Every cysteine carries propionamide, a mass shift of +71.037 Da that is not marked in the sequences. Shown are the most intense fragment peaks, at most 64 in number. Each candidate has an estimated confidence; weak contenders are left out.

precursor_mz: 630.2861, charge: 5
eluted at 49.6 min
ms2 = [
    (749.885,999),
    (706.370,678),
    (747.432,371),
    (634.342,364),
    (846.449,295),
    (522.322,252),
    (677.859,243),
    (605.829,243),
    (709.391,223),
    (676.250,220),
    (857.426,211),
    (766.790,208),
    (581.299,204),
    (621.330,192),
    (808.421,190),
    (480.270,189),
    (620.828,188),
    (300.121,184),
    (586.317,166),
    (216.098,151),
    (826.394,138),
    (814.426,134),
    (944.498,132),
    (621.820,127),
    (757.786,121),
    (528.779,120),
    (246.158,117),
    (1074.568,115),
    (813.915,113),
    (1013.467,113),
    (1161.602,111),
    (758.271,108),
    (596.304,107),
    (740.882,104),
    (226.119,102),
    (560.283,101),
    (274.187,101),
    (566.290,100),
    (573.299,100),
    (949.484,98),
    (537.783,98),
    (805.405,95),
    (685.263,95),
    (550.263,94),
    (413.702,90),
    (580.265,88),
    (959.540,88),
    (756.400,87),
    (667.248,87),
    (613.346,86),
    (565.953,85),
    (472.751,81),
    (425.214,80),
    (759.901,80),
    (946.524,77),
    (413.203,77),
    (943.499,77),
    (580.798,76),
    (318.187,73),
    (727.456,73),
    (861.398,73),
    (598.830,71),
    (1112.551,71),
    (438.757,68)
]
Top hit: EDSSGM[+15.9949]HHENQTYPPYSPQAQPQPIHR - very likely, 90%
Calculated mass: 3146.3901 Da
Species: Homo sapiens
Assigned peaks: 522.322: y4, 747.432: y6, 946.524: y8, 1074.568: y9, 586.317: y10^2, 759.901: y13^2, 808.421: y14^2, 685.263: b12^2, 766.790: b13^2, 620.828: y11-18^2, 621.330: y11-17^2, 676.250: b12-18^2, 757.786: b13-18^2, 758.271: b13-17^2, 425.214: int. PQAQ

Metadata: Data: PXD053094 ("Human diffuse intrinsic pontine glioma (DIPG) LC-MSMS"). Sample organism: Homo sapiens. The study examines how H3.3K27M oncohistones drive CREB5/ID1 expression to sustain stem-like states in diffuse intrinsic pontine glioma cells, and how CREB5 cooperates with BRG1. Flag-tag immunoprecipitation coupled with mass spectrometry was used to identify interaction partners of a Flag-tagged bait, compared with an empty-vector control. Experimental condition: material: anti-Flag immunoprecipitate from whole-cell lysate; extract: Flag affinity pull-down, SDS-PAGE gel bands. The protease here was trypsin. Instrument: Q Exactive HF; fragmentation: HCD.